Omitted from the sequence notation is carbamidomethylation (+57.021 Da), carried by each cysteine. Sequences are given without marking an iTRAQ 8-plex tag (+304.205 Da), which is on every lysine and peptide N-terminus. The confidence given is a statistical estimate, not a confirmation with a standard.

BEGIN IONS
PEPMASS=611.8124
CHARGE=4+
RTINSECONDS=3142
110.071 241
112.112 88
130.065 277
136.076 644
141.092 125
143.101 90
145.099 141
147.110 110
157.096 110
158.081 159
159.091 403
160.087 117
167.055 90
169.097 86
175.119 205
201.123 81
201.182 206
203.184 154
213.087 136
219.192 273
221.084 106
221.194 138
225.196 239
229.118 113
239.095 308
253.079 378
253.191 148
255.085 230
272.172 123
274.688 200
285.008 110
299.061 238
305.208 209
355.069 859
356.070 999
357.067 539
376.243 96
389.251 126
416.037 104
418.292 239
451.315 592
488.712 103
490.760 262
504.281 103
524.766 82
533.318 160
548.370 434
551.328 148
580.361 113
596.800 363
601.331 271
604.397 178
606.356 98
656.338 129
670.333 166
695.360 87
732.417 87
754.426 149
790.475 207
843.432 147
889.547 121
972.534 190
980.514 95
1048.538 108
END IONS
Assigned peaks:
ion	m/z
immonium H	110.07
immonium Y	136.08
y1	175.12
y3	389.25
b5(2+)	490.76
y4	504.28
b7(2+)	596.80
y5	601.33
b8(2+)	670.33
y8	843.43
b5	980.51
First choice: YFHLDPDFYVGNAPDLTR (prob. 0.90)
Mods: only the fixed ones | Molecular formula: C107[13C]7H162N27[15N]O32 | Cleavages seen: 8 of 17 | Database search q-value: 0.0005 | Protein: Neurexin-4 (C7M84_022468, A0A423U6L7) | Position in protein: 81-98 | Observed mass: 2443.220 Da

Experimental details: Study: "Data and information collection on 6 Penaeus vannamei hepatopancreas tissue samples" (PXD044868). The material is from Penaeus vannamei. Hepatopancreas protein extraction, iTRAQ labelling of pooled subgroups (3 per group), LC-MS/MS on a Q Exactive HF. The sample: material: hepatopancreas; treatment: white spot syndrome virus infection; time: 12 h post infection. Digest: trypsin. Instrument of acquisition: Q Exactive HF.